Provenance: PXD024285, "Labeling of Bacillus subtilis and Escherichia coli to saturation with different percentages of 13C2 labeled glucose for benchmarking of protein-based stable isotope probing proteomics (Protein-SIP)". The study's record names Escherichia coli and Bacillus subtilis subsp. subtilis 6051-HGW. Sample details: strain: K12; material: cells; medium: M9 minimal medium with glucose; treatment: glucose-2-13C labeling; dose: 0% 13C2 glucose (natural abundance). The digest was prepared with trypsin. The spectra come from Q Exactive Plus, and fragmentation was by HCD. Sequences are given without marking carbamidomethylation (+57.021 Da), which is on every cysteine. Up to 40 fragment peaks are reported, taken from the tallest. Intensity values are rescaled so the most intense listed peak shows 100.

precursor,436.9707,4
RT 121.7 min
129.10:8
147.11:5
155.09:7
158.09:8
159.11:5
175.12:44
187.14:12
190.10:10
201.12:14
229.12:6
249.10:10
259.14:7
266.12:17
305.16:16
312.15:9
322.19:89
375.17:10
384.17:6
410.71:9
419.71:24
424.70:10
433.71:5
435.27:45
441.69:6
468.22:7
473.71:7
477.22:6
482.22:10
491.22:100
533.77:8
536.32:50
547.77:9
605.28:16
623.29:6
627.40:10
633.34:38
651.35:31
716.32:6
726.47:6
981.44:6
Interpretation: HQNKDGSVDIDTLFR - very high
PTMs: none
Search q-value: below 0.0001
From protein: 5-methyltetrahydropteroyltriglutamate--homocysteine methyltransferase (metE, Q8X8L5)
Protein's organism: Escherichia coli
Measured neutral mass: 1743.854 Da
Order not shown by the fragments: H1-Q2, N3-D5, G6-S7
Ions assigned:
  175.12 y1
  322.19 y2
  435.27 y3
  536.32 y4
  651.35 y5
  266.12 b2
  623.29 b5
  312.15 b5++
  384.17 b7++
  433.71 b8++
  981.44 b9
  491.22 b9++
  547.77 b10++
  605.28 b11++
  158.09 y1-NH3
  305.16 y2-NH3
  633.34 y5-H2O
  249.10 b2-NH3
  375.17 b7-H2O++
  424.70 b8-H2O++
  482.22 b9-H2O++
  201.12 int DI-CO
  229.12 int DI